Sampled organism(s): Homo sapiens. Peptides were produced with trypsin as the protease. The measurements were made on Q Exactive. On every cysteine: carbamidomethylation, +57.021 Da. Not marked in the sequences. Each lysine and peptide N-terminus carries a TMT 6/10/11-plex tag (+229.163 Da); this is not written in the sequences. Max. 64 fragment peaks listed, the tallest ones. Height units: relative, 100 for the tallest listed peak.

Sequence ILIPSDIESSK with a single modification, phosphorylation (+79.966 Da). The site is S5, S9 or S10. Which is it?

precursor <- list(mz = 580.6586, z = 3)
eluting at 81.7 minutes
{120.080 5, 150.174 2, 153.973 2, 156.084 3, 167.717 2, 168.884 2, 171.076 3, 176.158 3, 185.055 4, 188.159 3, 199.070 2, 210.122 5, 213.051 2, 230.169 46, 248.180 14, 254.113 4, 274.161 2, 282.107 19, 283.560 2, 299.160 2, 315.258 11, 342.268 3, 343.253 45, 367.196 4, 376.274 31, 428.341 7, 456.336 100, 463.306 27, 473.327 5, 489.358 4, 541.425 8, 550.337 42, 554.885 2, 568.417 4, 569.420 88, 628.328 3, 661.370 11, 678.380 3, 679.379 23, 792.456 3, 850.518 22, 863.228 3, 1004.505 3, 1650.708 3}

Ion evidence (y(3) at 550.337, y(4) at 679.379 and y(5) at 792.456) fits S5, not S9. S5 fits y(2) at 463.306, y(3) at 550.337 and y(4) at 679.379; the alternative, S10, fails to. S5 is the modified position, so the peptide reads ILIPS(+79.97)DIESSK.

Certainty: 99%
Labelled peaks: cleaved tag 230.169, a(1) 315.258, b(1) 343.253, y(1) 376.274, a(2) 428.341, b(2) 456.336, y(2) 463.306, a(3) 541.425, y(3) 550.337, b(3) 569.420, y(4)-18 661.370, y(4) 679.379, y(5) 792.456, b(6)-98 850.518